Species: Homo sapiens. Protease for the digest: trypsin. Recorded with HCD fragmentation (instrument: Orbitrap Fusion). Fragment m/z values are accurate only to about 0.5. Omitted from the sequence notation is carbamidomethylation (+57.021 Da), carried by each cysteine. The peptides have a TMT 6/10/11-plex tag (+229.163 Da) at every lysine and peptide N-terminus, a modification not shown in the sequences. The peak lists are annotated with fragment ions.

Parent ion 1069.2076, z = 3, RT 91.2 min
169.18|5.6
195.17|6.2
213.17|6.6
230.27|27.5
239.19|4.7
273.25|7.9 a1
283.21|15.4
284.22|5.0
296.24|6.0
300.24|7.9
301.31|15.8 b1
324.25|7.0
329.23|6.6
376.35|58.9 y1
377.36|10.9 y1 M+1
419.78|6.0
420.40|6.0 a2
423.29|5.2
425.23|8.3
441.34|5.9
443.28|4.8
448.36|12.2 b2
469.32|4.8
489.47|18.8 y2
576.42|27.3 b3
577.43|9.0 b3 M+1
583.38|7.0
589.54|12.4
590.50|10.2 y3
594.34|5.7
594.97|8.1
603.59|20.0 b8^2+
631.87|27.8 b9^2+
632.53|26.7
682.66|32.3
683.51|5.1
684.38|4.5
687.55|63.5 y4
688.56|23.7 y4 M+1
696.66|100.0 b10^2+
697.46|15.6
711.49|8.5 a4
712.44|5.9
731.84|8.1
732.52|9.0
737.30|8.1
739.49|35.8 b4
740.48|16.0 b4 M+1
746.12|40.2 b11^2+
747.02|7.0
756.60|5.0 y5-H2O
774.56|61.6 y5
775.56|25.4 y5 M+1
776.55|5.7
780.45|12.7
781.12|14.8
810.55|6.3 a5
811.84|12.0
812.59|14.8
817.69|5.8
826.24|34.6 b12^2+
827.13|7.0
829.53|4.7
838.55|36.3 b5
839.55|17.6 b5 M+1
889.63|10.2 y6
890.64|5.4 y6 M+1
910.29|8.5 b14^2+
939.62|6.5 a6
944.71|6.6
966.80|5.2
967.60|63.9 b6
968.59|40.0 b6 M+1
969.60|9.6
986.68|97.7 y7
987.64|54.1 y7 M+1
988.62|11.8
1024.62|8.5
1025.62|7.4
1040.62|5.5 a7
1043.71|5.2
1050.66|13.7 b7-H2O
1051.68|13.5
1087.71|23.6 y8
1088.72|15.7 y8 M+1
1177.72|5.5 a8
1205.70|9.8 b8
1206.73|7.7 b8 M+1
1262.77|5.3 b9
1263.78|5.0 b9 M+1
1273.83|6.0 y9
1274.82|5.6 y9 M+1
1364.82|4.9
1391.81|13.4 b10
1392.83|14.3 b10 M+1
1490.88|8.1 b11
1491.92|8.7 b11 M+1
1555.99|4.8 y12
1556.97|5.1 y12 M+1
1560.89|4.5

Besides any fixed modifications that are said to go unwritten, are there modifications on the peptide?
Nope.

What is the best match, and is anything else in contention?
1. AFQYVETHGEVCPANWTPDSPTIK (99%)

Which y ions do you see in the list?
y1, y2, y3, y4, y5, y6, y7, y8, y9 and y12.